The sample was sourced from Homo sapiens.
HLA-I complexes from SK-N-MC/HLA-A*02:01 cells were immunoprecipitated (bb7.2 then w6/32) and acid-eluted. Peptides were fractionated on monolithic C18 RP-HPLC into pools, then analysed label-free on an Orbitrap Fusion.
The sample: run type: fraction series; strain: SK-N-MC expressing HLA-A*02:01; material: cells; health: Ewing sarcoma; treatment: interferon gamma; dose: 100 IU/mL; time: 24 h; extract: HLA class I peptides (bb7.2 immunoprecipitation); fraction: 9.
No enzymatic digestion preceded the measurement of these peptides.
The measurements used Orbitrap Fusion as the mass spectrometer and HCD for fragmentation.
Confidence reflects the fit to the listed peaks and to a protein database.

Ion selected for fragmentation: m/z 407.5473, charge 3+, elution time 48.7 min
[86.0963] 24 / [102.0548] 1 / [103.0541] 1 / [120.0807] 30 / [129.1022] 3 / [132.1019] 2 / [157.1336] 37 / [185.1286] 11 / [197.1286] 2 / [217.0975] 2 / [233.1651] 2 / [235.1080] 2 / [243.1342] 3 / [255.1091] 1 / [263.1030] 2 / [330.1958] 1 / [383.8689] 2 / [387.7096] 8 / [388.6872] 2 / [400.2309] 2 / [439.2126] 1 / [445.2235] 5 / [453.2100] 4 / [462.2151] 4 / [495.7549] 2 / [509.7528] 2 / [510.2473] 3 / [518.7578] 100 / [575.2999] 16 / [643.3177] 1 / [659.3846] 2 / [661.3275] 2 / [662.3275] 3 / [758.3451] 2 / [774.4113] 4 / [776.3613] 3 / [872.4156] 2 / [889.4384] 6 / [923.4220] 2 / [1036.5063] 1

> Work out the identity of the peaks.
86.10 Imm-L/I, 102.05 Imm-E, 120.08 Imm-F, 132.10 y1, 157.13 a2, 185.13 b2, 235.11 internal FD-28, 243.13 y2-18, 263.10 internal FD, 330.20 y5^2, 383.87 y9^3, 387.71 y6^2, 400.23 internal DRK, 445.22 y7^2, 509.75 y8-18^2, 510.25 y8-17^2, 518.76 y8^2, 575.30 y9^2, 659.38 y5, 774.41 y6, 872.42 y7-17, 889.44 y7, 1036.51 y8

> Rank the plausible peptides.
* ALFDDRKNEL (prob. 99%)